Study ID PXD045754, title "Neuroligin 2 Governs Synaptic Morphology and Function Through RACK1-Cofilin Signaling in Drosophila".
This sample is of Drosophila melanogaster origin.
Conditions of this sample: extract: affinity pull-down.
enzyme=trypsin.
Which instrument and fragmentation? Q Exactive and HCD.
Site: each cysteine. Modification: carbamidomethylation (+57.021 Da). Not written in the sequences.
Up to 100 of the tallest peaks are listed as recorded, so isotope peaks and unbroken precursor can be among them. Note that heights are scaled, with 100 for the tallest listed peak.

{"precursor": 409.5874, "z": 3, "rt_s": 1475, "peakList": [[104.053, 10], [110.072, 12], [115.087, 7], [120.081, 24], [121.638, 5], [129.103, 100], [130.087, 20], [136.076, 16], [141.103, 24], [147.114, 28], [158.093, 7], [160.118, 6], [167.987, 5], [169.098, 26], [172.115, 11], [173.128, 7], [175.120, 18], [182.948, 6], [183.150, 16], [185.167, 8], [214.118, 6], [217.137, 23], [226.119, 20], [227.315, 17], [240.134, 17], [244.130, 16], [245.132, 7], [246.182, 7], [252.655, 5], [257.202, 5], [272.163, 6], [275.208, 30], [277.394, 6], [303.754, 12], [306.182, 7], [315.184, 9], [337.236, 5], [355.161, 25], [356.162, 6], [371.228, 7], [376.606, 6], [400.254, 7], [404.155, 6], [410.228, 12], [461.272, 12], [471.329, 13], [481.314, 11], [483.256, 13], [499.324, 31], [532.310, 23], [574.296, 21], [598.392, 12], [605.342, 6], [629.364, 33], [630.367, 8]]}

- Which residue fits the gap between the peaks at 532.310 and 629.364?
  Gap of 97.054 observed, consistent with residue mass 97.053 for proline (P).

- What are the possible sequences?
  {"KTLGVVPAADKK": "99%"}

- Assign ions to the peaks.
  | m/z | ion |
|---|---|
| 129.103 | y1-H2O |
| 130.087 | y1-NH3 |
| 147.114 | y1 |
| 240.134 | internal PAA |
| 272.163 | internal TLG |
| 275.208 | y2 |
| 306.182 | y6-H2O++ |
| 315.184 | y6++ |
| 355.161 | internal PAAD |
| 356.162 | internal PAAD iso1 |
| 371.228 | internal TLGV |
| 400.254 | b4 |
| 461.272 | y4 |
| 471.329 | a5 |
| 481.314 | b5-H2O |
| 483.256 | internal PAADK |
| 499.324 | b5 |
| 532.310 | y5 |
| 598.392 | b6 |
| 629.364 | y6 |
| 630.367 | y6 iso1 |

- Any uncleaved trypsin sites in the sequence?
  After K1 and K11; 2 in total.

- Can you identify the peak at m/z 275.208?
  m/z 275.208 corresponds to y2, i.e. the last 2 residues (KK), charge 1+.